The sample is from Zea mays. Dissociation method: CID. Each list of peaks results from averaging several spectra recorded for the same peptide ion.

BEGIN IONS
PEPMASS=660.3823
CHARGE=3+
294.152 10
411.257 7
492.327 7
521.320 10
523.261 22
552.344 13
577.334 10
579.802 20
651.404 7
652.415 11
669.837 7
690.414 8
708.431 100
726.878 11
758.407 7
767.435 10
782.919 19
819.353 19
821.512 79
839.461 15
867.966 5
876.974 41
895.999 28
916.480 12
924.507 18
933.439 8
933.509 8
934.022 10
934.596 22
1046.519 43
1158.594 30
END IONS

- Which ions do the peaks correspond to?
  y5 = 552.344 | y6 = 651.404 | y7 = 708.431 | y8 = 821.512 | y8++ = 411.257 | y9 = 934.596 | y16++ = 876.974 | y17++ = 933.509 | b6 = 758.407 | b8 = 916.480 | b9++ = 523.261 | b10 = 1158.594 | b10++ = 579.802 | b14++ = 782.919 | b15++ = 839.461 | b16++ = 895.999 | b17++ = 924.507 | y16-H2O++ = 867.966 | int GVH = 294.152 | y17++ 13C = 934.022

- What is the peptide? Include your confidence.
  LIYRPDTGEILGVHILGL (0.99)

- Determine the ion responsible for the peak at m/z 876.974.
  Peak m/z 876.974 -> y16++: the last 16 residues (YRPDTGEILGVHILGL), charge 2+.

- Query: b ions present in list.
  b6, b8, b9, b10, b14, b15, b16 and b17.